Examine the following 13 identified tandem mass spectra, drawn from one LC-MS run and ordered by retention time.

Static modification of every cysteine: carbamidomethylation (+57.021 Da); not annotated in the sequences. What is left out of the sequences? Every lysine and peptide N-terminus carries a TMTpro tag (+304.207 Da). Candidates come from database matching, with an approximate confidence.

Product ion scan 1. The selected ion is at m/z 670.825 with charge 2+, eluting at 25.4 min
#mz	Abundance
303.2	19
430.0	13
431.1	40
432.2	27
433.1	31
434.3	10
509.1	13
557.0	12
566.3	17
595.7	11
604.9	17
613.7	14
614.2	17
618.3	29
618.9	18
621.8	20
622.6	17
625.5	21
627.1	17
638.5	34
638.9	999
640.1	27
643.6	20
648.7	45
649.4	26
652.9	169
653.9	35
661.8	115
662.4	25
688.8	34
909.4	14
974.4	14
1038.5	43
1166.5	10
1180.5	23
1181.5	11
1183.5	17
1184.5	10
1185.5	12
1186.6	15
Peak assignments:
- 1038.5: b(6)+
- 661.8: precursor-H2O++
Proposed peptide: EM[Oxidation]AQEEQR
How sure: probable, 90%
PTMs: oxidation on M2
Intensity explained: 8%
Organism: Streptomyces formicae
Stretches of unproven order: E1-E6, Q7-R8

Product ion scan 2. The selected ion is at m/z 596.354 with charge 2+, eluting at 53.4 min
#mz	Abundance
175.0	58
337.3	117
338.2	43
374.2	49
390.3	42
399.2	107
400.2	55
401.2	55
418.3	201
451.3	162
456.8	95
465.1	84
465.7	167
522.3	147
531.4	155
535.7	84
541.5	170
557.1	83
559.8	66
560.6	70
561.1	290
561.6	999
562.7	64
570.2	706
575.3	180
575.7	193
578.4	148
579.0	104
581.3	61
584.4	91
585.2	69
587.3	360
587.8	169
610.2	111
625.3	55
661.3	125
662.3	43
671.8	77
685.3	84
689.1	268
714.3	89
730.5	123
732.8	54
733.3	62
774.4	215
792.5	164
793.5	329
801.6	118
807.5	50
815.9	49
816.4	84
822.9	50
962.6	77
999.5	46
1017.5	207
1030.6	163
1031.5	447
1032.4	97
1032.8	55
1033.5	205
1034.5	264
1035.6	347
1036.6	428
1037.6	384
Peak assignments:
- 175.0: y(1)+ +R
- 661.3: y(6)+
- 774.4: y(7)+ +I
- 418.3: b(1)+ +L
- 531.4: b(2)+ +I
- 730.5: b(4)+ +AQ
- 801.6: b(5)+ +A
- 1017.5: b(7)+ +SE
- 374.2: y(3)-NH3+
- 584.4: b(3)-H2O+
- 999.5: b(7)-H2O+
- 390.3: a(1)+
- 587.3: precursor-H2O++
- 662.3: y(6)+ iso1
Proposed peptide: LIAQASER
How sure: probable, 90%
PTMs: only the fixed ones
Intensity explained: 18%
Organism: Streptomyces formicae
Stretches of unproven order: A3-Q4, S6-E7

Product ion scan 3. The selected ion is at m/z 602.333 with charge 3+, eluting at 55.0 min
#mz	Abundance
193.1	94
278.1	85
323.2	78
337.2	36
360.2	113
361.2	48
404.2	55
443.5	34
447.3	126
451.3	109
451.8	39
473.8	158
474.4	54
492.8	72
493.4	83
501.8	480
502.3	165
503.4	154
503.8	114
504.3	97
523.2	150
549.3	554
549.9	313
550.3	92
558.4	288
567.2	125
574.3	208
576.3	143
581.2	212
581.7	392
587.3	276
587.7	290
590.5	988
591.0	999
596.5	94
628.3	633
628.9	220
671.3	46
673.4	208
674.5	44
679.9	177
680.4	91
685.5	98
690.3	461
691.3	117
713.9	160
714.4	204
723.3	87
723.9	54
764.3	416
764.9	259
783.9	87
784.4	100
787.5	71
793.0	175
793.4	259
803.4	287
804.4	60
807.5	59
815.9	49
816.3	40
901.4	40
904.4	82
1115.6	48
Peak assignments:
- 360.2: y(3)+ +GQR
- 447.3: y(4)+ +S
- 576.3: y(5)+ +E
- 690.3: y(6)+ +N
- 803.4: y(7)+ +I
- 904.4: y(8)+ +T
- 567.2: y(10)++ +NN
- 404.2: b(1)+ +V
- 574.3: b(3)+ +VA
- 673.4: b(4)+ +V
- 787.5: b(5)+ +N
- 901.4: b(6)+ +N
- 501.8: b(7)++ +T
- 679.9: b(10)++ +INE
- 723.3: b(11)++ +S
- 815.9: b(13)++ +GQ
- 492.8: b(7)-H2O++
- 549.3: b(8)-H2O++
- 714.4: b(11)-H2O++
- 596.5: precursor-H2O+++
- 674.5: b(4)+ iso1
- 691.3: y(6)+ iso1
- 804.4: y(7)+ iso1
Proposed peptide: VVAVNNTINESGQR
How sure: secure, 99%
PTMs: only the fixed ones
Intensity explained: 32%
Organism: Streptomyces formicae
Stretches of unproven order: V2-A3, G12-Q13

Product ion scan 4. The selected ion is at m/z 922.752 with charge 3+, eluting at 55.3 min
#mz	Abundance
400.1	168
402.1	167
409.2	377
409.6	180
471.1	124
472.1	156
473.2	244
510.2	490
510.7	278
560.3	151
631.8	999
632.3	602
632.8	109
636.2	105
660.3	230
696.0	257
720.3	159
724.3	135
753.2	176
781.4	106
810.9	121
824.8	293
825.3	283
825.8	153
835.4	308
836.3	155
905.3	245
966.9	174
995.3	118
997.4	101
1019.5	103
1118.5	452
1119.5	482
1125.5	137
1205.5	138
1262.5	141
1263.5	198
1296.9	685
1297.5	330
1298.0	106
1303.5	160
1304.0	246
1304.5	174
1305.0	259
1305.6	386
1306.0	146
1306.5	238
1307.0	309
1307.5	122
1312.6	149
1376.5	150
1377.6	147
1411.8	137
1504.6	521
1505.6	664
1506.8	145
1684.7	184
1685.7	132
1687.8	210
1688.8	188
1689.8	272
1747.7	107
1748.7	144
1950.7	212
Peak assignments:
- 835.4: y(7)+
- 1118.5: y(9)+ +PW
- 1205.5: y(10)+ +S
- 1376.5: y(13)+ +GGG
- 1747.7: y(17)+
- 409.2: b(5)++
- 1019.5: b(7)+ +SD
- 510.2: b(7)++
- 696.0: b(11)++
- 781.4: b(14)++ +GGG
- 824.8: b(15)++ +S
- 995.3: b(18)++ +PWG
- 1296.9: b(23)++
- 631.8: b(9)++ or y(11)++
- 660.3: y(12)++ or b(10)++
- 724.3: y(14)++ or b(12)++
- 753.2: y(15)++ or b(13)++
- 1262.5: y(11)+ or b(9)+
- 1504.6: y(15)+ or b(13)+
- 836.3: y(7)+ iso1
- 1377.6: y(13)+ iso1
- 1748.7: y(17)+ iso1
Proposed peptide: RPSGDSDQDGAGGGSPWGSQWSDR
How sure: secure, 99%
PTMs: only the fixed ones
Intensity explained: 41%
Organism: Streptomyces formicae
Stretches of unproven order: R1-D5, S6-D7, Q8-A11, P16-W17, S19-D23

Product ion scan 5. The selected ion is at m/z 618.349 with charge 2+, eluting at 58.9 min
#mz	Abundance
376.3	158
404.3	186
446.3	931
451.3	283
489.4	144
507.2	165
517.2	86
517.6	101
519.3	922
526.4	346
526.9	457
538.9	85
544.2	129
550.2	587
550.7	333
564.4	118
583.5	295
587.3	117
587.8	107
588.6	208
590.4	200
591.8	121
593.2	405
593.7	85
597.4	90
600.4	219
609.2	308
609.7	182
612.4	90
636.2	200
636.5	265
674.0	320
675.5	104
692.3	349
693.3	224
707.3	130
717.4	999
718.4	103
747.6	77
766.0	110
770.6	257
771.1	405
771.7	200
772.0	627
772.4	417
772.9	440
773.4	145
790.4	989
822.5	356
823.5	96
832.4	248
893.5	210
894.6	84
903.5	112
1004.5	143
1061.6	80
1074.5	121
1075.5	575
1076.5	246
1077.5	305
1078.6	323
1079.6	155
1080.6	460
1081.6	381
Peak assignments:
- 446.3: y(4)+
- 717.4: y(7)+ +GVD
- 832.4: y(8)+ +D
- 404.3: b(1)+ +V
- 519.3: b(2)+ +D
- 675.5: b(4)+ +GV
- 790.4: b(5)+ +D
- 903.5: b(6)+ +L
- 1004.5: b(7)+ +T
- 1061.6: b(8)+ +G
- 544.2: y(5)-NH3+
- 772.4: b(5)-H2O+
- 376.3: a(1)+
- 609.2: precursor-H2O++
- 718.4: y(7)+ iso1
Proposed peptide: VDGVDLTGR
How sure: secure, 99%
PTMs: only the fixed ones
Intensity explained: 33%
Organism: Streptomyces formicae
Stretches of unproven order: G3-V4

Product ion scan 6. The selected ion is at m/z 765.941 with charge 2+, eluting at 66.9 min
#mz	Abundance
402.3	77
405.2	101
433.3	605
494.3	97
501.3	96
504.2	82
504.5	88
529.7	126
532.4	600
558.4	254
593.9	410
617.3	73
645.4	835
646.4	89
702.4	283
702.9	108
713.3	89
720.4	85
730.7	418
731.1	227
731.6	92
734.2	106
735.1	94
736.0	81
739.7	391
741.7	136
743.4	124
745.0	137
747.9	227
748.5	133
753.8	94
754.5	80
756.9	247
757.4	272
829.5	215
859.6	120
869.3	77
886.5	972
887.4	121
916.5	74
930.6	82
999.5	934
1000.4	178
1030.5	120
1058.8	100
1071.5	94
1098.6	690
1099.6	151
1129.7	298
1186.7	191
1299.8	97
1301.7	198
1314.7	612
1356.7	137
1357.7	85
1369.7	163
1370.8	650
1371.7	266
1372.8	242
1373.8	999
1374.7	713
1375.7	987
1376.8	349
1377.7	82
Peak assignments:
- 402.3: y(4)+
- 501.3: y(5)+ +V
- 829.5: y(8)+ +PCA
- 886.5: y(9)+ +G
- 999.5: y(10)+ +L
- 1098.6: y(11)+ +V
- 433.3: b(1)+ +Q
- 532.4: b(2)+ +V
- 645.4: b(3)+ +L
- 702.4: b(4)+ +G
- 1030.5: b(7)+ +PCA
- 1129.7: b(8)+ +V
- 1186.7: b(9)+ +G
- 1356.7: b(11)+ +GL
- 869.3: y(9)-NH3+
- 405.2: a(1)+
- 504.5: a(2)+
- 617.3: a(3)+
- 756.9: precursor-H2O++
- 646.4: b(3)+ iso1
- 887.4: y(9)+ iso1
- 1000.4: y(10)+ iso1
- 1099.6: y(11)+ iso1
- 1357.7: b(11)+ iso1
Proposed peptide: QVLGPCAVGGLR
How sure: secure, 99%
PTMs: only the fixed ones
Intensity explained: 43%
Organism: Streptomyces formicae
Stretches of unproven order: P5-A7, G10-L11

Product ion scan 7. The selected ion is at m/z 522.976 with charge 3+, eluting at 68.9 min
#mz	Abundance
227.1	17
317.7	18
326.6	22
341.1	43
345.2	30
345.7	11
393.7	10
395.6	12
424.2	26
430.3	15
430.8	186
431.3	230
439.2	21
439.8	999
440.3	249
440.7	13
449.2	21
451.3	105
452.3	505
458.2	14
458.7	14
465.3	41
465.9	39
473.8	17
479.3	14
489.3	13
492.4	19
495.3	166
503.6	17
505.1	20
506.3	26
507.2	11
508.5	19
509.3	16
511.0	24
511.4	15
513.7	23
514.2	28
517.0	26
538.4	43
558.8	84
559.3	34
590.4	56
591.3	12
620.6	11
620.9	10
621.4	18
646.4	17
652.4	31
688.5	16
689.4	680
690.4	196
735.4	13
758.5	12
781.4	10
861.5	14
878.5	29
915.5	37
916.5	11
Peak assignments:
- 451.3: y(1)+ +K
- 538.4: y(2)+ +S
- 652.4: y(3)+ +N
- 326.6: y(3)++
- 878.5: y(5)+ +PE
- 439.8: y(5)++
- 590.4: b(2)+ +WV
- 689.4: b(3)+ +V
- 915.5: b(5)+ +PE
- 558.8: b(7)++ +NS
- 430.8: y(5)-H2O++
- 506.3: b(6)-H2O++
- 517.0: precursor-H2O+++
- 591.3: b(2)+ iso1
- 690.4: b(3)+ iso1
- 916.5: b(5)+ iso1
Proposed peptide: WVVPENSK
How sure: secure, 99%
PTMs: only the fixed ones
Intensity explained: 57%
Organism: Streptomyces formicae
Stretches of unproven order: W1-V2, P4-E5

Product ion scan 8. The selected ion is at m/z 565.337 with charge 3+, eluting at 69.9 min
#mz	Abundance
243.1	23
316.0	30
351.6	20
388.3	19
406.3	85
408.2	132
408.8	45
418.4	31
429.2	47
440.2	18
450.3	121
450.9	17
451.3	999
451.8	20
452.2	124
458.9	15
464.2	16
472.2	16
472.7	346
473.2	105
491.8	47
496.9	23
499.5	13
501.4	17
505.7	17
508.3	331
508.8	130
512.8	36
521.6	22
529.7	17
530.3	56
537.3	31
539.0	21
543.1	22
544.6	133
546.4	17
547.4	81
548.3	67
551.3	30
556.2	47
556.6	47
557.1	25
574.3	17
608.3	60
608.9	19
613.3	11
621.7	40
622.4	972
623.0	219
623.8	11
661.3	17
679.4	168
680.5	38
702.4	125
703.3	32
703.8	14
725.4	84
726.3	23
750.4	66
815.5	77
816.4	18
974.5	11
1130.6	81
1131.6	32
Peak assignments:
- 451.3: y(1)+ +K
- 679.4: y(3)+ +DI
- 750.4: y(4)+ +A
- 496.9: y(6)++ +IE
- 406.3: b(1)+ +T
- 702.4: b(4)+ +PAQ
- 815.5: b(5)+ +I
- 408.2: b(5)++
- 472.7: b(6)++ +E
- 508.3: b(7)++ +A
- 1130.6: b(8)+ +D
- 622.4: b(9)++ +I
- 547.4: y(2)-NH3+
- 680.5: y(3)+ iso1
- 703.3: b(4)+ iso1
- 816.4: b(5)+ iso1
- 1131.6: b(8)+ iso1
Proposed peptide: TPAQIEADIK
How sure: secure, 99%
PTMs: only the fixed ones
Intensity explained: 64%
Organism: Streptomyces formicae
Stretches of unproven order: P2-Q4

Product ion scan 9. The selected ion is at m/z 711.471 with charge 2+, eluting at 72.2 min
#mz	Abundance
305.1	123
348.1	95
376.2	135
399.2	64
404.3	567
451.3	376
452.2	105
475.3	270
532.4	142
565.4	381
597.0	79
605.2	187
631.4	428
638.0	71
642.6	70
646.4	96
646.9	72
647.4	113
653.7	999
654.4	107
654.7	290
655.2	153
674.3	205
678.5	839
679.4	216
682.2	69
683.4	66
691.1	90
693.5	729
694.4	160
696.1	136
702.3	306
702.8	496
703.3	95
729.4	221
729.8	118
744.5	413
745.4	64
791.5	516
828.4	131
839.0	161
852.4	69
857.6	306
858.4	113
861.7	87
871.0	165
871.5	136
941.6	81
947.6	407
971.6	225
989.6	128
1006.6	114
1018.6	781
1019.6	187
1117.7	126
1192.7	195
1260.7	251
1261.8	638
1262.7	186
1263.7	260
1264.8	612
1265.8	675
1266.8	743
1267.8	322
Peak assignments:
- 451.3: y(1)+ +K
- 565.4: y(2)+ +N
- 678.5: y(3)+ +L
- 791.5: y(4)+ +I
- 947.6: y(6)+ +GV
- 1018.6: y(7)+ +A
- 404.3: b(1)+ +V
- 475.3: b(2)+ +A
- 532.4: b(3)+ +G
- 631.4: b(4)+ +V
- 744.5: b(5)+ +I
- 857.6: b(6)+ +L
- 971.6: b(7)+ +N
- 376.2: a(1)+
- 702.8: precursor-H2O++
- 452.2: y(1)+ iso1
- 679.4: y(3)+ iso1
- 745.4: b(5)+ iso1
- 858.4: b(6)+ iso1
- 1019.6: y(7)+ iso1
Proposed peptide: VAGVILNK
How sure: secure, 99%
PTMs: only the fixed ones
Intensity explained: 42%
Organism: Streptomyces formicae
Stretches of unproven order: none

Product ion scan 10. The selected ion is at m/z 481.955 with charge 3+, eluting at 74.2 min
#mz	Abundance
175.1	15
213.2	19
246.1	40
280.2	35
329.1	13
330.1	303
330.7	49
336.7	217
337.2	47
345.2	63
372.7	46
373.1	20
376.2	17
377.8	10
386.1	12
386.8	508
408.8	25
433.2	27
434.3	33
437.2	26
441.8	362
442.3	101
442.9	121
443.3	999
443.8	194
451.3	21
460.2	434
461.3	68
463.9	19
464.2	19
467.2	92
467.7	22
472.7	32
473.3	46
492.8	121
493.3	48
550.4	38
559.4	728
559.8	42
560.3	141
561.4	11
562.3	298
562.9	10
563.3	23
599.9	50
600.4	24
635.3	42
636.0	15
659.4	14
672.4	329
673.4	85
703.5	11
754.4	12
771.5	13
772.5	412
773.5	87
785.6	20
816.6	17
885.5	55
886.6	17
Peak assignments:
- 246.1: y(2)+ +AR
- 345.2: y(3)+ +V
- 460.2: y(4)+ +D
- 559.4: y(5)+ +V
- 280.2: y(5)++
- 672.4: y(6)+ +L
- 336.7: y(6)++
- 441.8: y(8)++ +PL
- 433.2: b(2)+ +AG
- 562.3: b(3)+ +E
- 772.5: b(5)+ +PL
- 386.8: b(5)++
- 885.5: b(6)+ +L
- 443.3: b(6)++
- 492.8: b(7)++ +V
- 550.4: b(8)++ +D
- 599.9: b(9)++ +V
- 635.3: b(10)++ +A
- 434.3: b(6)-H2O++
- 461.3: y(4)+ iso1
- 673.4: y(6)+ iso1
- 773.5: b(5)+ iso1
- 886.6: b(6)+ iso1
Proposed peptide: AGEPLLVDVAR
How sure: secure, 99%
PTMs: only the fixed ones
Intensity explained: 75%
Organism: Streptomyces formicae
Stretches of unproven order: A1-G2, P4-L5

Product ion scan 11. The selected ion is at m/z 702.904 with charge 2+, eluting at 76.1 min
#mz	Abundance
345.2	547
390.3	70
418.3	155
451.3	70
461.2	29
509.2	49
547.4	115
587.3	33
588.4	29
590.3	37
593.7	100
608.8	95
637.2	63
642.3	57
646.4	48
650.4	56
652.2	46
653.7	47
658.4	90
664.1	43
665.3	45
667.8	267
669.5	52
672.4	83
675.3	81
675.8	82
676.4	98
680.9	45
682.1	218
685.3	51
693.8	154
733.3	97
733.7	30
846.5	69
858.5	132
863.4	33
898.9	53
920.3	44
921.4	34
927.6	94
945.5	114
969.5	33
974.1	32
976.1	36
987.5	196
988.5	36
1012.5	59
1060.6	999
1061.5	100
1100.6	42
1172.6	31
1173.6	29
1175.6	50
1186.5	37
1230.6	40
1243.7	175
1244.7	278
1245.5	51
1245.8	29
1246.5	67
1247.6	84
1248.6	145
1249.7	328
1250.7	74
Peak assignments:
- 345.2: y(3)+ +IGR
- 672.4: y(6)+ +LVD
- 858.5: y(8)+ +GE
- 987.5: y(9)+ +E
- 418.3: b(1)+ +I
- 547.4: b(2)+ +E
- 733.3: b(4)+ +GE
- 846.5: b(5)+ +L
- 945.5: b(6)+ +V
- 1060.6: b(7)+ +D
- 1230.6: b(9)+ +IG
- 969.5: y(9)-H2O+
- 927.6: b(6)-H2O+
- 390.3: a(1)+
- 693.8: precursor-H2O++
- 988.5: y(9)+ iso1
- 1061.5: b(7)+ iso1
Proposed peptide: IEGELVDIGR
How sure: secure, 99%
PTMs: only the fixed ones
Intensity explained: 46%
Organism: Streptomyces formicae
Stretches of unproven order: G3-E4, I8-G9

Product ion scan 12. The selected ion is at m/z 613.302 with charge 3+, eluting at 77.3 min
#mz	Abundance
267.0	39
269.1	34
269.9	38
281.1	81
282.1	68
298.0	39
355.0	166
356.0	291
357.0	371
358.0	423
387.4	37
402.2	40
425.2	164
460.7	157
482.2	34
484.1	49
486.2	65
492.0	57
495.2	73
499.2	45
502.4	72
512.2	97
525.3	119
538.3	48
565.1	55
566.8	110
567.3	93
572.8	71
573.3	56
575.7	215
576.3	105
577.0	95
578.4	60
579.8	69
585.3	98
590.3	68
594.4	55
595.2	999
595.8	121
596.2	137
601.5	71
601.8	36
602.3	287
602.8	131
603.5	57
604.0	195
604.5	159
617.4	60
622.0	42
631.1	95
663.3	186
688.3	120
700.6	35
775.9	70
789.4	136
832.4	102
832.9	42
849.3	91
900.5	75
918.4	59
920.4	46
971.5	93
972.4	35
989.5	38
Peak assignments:
- 387.4: y(3)+ +VLR
- 502.4: y(4)+ +D
- 617.4: y(5)+ +D
- 688.3: y(6)+ +A
- 789.4: y(7)+ +T
- 918.4: y(8)+ +E
- 989.5: y(9)+ +A
- 663.3: b(3)+ +DNE
- 849.3: b(4)+ +W
- 920.4: b(5)+ +A
- 525.3: b(6)++ +E
- 575.7: b(7)++ +T
- 775.9: b(11)++
- 566.8: b(7)-H2O++
- 602.3: b(8)-H2O++
- 832.4: b(12)++ or b(4)-NH3+
Proposed peptide: DNEWAETADDVLR
How sure: probable, 90%
PTMs: only the fixed ones
Intensity explained: 24%
Organism: Streptomyces formicae
Stretches of unproven order: D1-E3, L12-R13

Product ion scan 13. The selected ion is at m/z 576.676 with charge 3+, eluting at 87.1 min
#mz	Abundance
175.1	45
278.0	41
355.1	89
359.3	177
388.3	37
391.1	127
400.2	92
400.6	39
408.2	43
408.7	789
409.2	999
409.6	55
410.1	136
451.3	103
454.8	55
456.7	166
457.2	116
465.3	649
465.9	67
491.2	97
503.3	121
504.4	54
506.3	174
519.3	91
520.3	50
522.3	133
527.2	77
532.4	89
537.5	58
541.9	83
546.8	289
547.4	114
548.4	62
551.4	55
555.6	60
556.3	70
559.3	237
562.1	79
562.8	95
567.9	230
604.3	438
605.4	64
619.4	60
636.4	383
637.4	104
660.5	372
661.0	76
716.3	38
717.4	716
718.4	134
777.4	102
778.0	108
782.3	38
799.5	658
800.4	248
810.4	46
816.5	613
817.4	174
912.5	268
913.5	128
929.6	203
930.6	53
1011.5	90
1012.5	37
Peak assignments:
- 175.1: y(1)+ +R
- 409.2: y(3)+ +PH
- 522.3: y(4)+ +I
- 636.4: y(5)+ +N
- 799.5: y(6)+ +Y
- 400.2: y(6)++
- 912.5: y(7)+ +L
- 456.7: y(7)++
- 1011.5: y(8)+ +V
- 506.3: y(8)++
- 562.8: y(9)++ +L
- 491.2: b(2)+ +DA
- 717.4: b(4)+ +LL
- 816.5: b(5)+ +V
- 408.7: b(5)++
- 929.6: b(6)+ +L
- 465.3: b(6)++
- 546.8: b(7)++ +Y
- 660.5: b(9)++ +NI
- 777.4: b(11)++ +PH
- 604.3: b(3)+ or b(8)++
- 637.4: y(5)+ iso1
- 718.4: b(4)+ iso1
- 800.4: y(6)+ iso1
- 817.4: b(5)+ iso1
- 913.5: y(7)+ iso1
- 930.6: b(6)+ iso1
- 1012.5: y(8)+ iso1
Proposed peptide: DALLVLYNIPHR
How sure: secure, 99%
PTMs: only the fixed ones
Intensity explained: 73%
Stretches of unproven order: D1-A2, P10-H11

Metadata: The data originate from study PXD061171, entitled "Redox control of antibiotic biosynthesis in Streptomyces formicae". Organism(s): Streptomyces formicae. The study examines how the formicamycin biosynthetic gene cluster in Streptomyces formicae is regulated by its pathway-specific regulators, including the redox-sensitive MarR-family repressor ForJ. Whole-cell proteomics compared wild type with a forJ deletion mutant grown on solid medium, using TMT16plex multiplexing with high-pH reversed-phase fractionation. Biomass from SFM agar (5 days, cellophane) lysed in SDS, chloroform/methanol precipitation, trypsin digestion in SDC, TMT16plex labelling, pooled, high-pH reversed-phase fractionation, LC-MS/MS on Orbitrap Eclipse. Conditions of this sample: material: whole-cell biomass; medium: SFM agar; time: 5 days growth. Cleaved with trypsin. Acquisition: CID on Orbitrap Eclipse. Fragments were measured at unit resolution, so match them within 0.5 m/z.